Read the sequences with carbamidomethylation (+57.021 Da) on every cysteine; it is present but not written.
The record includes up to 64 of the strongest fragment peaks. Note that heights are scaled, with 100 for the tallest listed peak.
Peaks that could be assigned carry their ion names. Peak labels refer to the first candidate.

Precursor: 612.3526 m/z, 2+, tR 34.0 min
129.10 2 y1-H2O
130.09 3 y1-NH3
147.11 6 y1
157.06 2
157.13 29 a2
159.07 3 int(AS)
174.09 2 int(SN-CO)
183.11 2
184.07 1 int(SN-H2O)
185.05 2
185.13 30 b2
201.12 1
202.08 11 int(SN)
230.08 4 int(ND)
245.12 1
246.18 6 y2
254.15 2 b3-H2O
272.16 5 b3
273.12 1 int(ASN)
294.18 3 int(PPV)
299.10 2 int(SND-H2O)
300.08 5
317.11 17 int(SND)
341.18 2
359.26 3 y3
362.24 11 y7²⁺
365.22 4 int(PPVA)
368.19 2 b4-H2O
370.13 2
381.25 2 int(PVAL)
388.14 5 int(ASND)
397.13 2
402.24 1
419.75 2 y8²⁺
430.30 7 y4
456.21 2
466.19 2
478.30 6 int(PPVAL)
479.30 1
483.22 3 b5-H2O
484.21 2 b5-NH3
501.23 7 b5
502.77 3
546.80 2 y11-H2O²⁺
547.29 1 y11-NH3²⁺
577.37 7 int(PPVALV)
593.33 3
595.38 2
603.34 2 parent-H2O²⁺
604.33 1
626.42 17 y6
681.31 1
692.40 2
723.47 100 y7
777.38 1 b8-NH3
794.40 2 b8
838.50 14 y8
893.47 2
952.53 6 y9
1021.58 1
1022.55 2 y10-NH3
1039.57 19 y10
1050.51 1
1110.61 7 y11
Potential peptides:
- LASNDPPVALVK - 0.99
Mods: none; Formula: C55H94N14O17; Matched intensity: 90%; Bonds covered: 10 of 11; Taxon: Caenorhabditis elegans

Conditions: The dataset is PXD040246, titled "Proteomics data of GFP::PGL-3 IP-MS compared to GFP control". Origin (species): Caenorhabditis elegans. The sample: material: embryos; treatment: heat stress (26 °C); extract: GFP-Trap immunoprecipitation. Proteolysis: trypsin. MS instrument: Orbitrap Exploris 480 | fragmentation: HCD.